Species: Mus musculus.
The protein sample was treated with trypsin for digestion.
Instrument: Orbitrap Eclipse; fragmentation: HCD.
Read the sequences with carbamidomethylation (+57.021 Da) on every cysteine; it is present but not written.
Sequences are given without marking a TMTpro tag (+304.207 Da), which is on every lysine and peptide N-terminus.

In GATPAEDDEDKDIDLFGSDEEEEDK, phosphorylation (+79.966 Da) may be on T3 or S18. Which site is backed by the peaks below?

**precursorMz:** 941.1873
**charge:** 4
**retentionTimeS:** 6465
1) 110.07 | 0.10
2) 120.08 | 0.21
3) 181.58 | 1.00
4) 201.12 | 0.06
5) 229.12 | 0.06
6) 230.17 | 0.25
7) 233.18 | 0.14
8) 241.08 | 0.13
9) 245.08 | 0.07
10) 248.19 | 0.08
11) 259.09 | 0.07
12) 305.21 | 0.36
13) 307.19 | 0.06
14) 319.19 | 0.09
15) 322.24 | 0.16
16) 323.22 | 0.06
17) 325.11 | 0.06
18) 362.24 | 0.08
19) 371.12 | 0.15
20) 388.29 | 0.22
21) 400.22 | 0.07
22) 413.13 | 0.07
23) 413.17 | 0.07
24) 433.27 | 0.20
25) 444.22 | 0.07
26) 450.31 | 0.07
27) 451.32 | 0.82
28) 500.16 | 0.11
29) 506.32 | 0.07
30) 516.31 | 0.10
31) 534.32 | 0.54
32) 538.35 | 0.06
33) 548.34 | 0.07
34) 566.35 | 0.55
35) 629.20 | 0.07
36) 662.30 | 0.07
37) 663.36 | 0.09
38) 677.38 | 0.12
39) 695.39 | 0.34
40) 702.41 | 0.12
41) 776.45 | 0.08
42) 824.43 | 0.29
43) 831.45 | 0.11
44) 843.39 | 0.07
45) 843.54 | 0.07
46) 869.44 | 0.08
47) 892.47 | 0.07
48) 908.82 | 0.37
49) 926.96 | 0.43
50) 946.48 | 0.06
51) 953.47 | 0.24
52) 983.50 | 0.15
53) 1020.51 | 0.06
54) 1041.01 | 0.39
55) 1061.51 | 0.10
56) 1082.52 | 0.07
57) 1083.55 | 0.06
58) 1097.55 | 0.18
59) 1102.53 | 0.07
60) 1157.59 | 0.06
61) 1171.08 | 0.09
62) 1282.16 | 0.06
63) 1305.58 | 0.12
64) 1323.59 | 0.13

The site turns out to be S18: GATPAEDDEDKDIDLFGS(+79.97)DEEEEDK. Judged by b3+ at 534.32, b12++ at 926.96 and b14++ at 1041.01, the fit is to S18 and not to T3.

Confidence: confident
Labelled peaks: 120.08: immonium F, 201.12: int(DI-CO), 229.12: int(DI), 241.08: int(EE-H2O), 245.08: int(ED), 259.09: int(EE), 305.21: tag ion, 362.24: b1+, 413.17: int(PAED), 433.27: b2+, 451.32: y1+, 506.32: a3+, 516.31: b3-H2O+, 534.32: b3+, 548.34: y2-H2O+, 566.35: y2+, 662.30: y9-H3PO4++, 663.36: int(DKD), 677.38: y3-H2O+, 695.39: y3+, 702.41: b5+, 776.45: int(DKDI), 824.43: y4+, 831.45: b6+, 869.44: b11++, 926.96: b12++, 946.48: b7+, 953.47: y5+, 983.50: b13++, 1041.01: b14++, 1061.51: b8+, 1082.52: y6+, 1097.55: b15++, 1171.08: b16++, 1305.58: b10+, 1323.59: y9-H3PO4+